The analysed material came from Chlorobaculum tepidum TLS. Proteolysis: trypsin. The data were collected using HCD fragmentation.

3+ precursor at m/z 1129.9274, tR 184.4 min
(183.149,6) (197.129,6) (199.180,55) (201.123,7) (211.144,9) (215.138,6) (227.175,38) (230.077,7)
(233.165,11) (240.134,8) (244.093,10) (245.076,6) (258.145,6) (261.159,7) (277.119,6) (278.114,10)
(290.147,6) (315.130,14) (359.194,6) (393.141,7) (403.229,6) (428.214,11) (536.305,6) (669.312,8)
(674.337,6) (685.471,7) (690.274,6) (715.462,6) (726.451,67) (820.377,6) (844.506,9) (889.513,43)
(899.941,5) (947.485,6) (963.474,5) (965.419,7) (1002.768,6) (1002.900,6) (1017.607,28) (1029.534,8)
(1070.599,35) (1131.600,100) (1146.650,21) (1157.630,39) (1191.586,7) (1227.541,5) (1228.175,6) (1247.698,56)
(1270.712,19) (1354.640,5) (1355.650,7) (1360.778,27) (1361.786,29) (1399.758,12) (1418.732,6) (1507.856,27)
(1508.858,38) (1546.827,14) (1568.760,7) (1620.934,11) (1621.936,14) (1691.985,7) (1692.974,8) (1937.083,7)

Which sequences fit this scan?
  IIYNDDSLKEYVDQALFITEKYPLLIDR (confidence 99%)

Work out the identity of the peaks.
726.451: y6, 1247.698: y10, 199.180: a2, 889.513: y7, 227.175: b2, 1508.858: y12 13C, 1361.786: y11 13C, 1017.607: y8, 1360.778: y11, 1507.856: y12, 1146.650: y9, 1621.936: y13 13C, 315.130: DQA internal, 233.165: LF-CO internal, 1620.934: y13, 428.214: DQAL internal, 244.093: DQ internal, 278.114: YN internal, 211.144: PL internal, 1692.974: y14 13C, 240.134: KE-H2O internal, 669.312: b11-NH3^2+, 1191.586: b10, 201.123: SL internal, 1691.985: y14, 1355.650: b11 13C, 1568.760: b13, 393.141: YND internal, 230.077: ND internal, 261.159: LF internal, 183.149: PL-CO internal, 403.229: y3, 258.145: KE internal, 215.138: IT internal, 290.147: y2, 359.194: TEK internal, 197.129: IT-H2O internal, 1354.640: b11

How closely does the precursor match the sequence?
From the calculated m/z, 1129.9289, an error of -1.4 ppm follows.

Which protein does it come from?
Carbamoyl-phosphate synthase, large subunit (carB2, Q8KC34), residues 261 to 288.

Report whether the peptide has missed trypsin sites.
Cleavage did not occur after K9 and K21; the total is 2.

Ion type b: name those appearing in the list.
b2, b10, b11 and b13.